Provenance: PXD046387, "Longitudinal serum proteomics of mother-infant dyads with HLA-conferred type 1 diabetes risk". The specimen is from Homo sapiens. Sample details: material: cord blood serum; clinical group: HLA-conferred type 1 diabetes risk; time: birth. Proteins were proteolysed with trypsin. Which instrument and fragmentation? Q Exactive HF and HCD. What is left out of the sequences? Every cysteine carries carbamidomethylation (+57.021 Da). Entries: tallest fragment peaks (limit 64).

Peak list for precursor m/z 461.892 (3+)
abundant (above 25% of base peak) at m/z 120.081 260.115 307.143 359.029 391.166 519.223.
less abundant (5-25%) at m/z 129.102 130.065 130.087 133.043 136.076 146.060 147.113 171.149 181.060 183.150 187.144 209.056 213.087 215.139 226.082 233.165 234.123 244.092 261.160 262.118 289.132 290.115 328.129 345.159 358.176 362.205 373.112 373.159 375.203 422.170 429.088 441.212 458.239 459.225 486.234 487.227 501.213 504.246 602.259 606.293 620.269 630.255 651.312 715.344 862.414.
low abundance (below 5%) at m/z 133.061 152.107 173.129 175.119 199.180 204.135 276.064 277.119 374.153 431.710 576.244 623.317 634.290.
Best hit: ENFLFLTPDCK
Assignment confidence: 99%
PTMs: only the fixed ones
Formula: C63H94N14O19S
Calculated mass: 1382.6540 Da
Matched intensity: 73%
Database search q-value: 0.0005
Residues the ladder does not order: E1-N2
Fragment matches: 120.081 F immonium; 129.102 y1-H2O; 130.087 y1-NH3; 133.043 C(cam) immonium; 147.113 y1; 187.144 internal LT-CO; 213.087 internal PD; 215.139 internal LT; 226.082 b2-H2O; 233.165 internal FL-CO; 234.123 internal NF-CO; 244.092 b2; 260.115 y4(2+); 261.160 internal FL; 262.118 internal NF; 276.064 internal DC; 289.132 y2-H2O; 290.115 y2-NH3; 307.143 y2; 358.176 y6-H2O(2+); 362.205 internal FLT; 375.203 internal NFL; 391.166 b3; 422.170 y3; 431.710 y7-H2O(2+); 486.234 b4-H2O; 501.213 y4-H2O; 504.246 b4; 519.223 y4; 602.259 y5-H2O; 620.269 y5; 623.317 a5; 634.290 b5-NH3; 651.312 b5; 715.344 y6-H2O; 862.414 y7-H2O